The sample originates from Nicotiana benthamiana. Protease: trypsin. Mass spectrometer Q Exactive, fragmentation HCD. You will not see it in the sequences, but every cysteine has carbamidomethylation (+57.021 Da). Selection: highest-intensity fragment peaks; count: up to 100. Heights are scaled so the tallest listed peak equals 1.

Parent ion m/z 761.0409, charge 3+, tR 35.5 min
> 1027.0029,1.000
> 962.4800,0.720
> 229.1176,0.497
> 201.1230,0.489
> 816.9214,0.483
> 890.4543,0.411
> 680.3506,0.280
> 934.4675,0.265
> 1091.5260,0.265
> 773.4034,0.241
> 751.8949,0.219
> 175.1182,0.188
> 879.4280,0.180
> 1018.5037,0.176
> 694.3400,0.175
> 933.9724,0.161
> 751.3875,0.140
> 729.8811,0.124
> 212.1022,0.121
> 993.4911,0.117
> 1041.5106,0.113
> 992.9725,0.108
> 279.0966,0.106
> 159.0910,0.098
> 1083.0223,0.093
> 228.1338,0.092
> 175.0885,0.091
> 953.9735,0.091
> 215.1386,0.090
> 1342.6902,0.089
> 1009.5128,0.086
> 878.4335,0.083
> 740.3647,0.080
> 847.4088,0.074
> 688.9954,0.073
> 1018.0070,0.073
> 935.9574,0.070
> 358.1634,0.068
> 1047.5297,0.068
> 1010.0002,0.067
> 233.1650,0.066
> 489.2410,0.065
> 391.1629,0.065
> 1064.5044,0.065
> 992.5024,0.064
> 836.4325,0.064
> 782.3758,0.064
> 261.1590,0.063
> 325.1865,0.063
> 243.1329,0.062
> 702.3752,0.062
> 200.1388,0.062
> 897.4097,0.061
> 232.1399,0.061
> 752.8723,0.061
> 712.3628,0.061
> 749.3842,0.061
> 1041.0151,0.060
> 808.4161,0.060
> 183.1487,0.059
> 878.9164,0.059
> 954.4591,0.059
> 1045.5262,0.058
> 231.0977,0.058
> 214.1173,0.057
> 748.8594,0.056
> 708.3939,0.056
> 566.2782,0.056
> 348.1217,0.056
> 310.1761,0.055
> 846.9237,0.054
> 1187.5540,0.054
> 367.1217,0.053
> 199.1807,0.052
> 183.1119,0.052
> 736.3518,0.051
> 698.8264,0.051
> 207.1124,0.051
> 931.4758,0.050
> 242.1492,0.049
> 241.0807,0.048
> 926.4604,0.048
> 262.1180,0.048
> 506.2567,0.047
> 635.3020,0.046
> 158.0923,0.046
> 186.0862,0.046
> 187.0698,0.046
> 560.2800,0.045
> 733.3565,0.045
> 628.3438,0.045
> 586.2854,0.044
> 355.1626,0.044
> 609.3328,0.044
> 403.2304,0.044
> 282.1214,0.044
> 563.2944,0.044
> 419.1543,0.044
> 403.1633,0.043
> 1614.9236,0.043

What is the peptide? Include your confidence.
VEEGSFSSVPLRDEFLENAR
Probability correct: 0.99

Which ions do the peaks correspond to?
y18(2+) = 1027.0029 | y17(2+) = 962.4800 | b2 = 229.1176 | a2 = 201.1230 | y14(2+) = 816.9214 | y15(2+) = 890.4543 | y11(2+) = 680.3506 | y16(2+) iso1 = 934.4675 | y19(2+) = 1091.5260 | y13(2+) = 773.4034 | y1 = 175.1182 | y16(2+) = 933.9724 | y12(2+) = 729.8811 | y19-NH3(2+) = 1083.0223 | y17-NH3(2+) = 953.9735 | internal LE-CO = 215.1386 | y11-NH3 = 1342.6902 | y7 = 878.4335 | y18-H2O(2+) = 1018.0070 | b3 = 358.1634 | internal FL-CO = 233.1650 | y4 = 489.2410 | internal FL = 261.1590 | internal LE = 243.1329 | y6 = 749.3842 | y14-NH3(2+) = 808.4161 | y9-H2O(2+) = 566.2782 | y1-NH3 = 158.0923 | internal NA = 186.0862 | internal EG = 187.0698

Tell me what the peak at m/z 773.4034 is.
m/z 773.4034 represents y13(2+), namely the last 13 residues (SVPLRDEFLENAR), charge 2+.